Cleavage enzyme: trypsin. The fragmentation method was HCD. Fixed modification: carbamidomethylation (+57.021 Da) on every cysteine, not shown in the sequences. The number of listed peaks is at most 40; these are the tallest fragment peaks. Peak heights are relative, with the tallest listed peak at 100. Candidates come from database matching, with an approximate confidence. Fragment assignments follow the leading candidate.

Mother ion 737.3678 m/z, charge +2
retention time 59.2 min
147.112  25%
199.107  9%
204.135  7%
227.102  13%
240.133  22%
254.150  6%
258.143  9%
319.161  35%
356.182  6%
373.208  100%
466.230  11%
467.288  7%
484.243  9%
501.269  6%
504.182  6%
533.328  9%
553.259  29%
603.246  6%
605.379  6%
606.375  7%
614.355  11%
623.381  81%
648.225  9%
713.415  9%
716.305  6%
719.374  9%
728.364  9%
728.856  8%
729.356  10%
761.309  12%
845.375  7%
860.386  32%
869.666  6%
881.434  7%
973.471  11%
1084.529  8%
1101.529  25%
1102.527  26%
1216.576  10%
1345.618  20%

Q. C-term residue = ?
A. K, lysine.

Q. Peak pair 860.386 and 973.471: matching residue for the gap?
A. The gap amounts to 113.085; the matching residue is leucine or isoleucine (L/I) at residue mass 113.084.

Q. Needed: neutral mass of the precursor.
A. From (m/z − 1.00728) × 2 we get 1472.721 Da.

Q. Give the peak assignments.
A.
y1 +K: 147.112
y3 +PE: 373.208
y4 +Q: 501.269
y5 +L: 614.355
y6 +V: 713.415
y10: 1216.576
y11 +E: 1345.618
b2 +KE: 258.143
b5 +DCD: 648.225
b6 +I: 761.309
b7 +V: 860.386
b8 +L: 973.471
b9 +Q: 1101.529
y3-NH3: 356.182
y4-NH3: 484.243
y9-NH3: 1084.529
b2-H2O: 240.133
p-H2O²⁺: 728.364
p-NH3²⁺: 728.856
PE-CO internal: 199.107
PE internal: 227.102
p-NH3²⁺+i: 729.356
b9+i: 1102.527

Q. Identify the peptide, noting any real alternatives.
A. KEDCDIVLQPEK
ID confidence: 99%

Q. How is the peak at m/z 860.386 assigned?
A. The signal at m/z 860.386 corresponds to b7, namely the first 7 residues (KEDCDIV), charge 1+.

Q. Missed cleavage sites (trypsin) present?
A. Missed cleavages: 1; C-terminal to K1.